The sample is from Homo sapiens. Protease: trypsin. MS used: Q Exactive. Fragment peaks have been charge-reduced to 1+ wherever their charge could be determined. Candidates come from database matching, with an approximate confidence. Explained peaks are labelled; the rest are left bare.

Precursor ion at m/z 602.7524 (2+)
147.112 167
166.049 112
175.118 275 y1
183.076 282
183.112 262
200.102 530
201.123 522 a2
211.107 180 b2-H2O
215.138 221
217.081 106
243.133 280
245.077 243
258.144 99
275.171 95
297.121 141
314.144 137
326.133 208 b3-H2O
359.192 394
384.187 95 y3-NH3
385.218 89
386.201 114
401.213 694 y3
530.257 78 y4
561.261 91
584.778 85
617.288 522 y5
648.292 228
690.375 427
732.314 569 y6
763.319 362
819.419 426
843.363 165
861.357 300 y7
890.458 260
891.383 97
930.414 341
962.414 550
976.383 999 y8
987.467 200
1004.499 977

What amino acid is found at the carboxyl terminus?
That is arginine (R).

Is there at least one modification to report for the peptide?
No, there is none to report.

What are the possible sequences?
EVDEDSEPER - very strong, 99%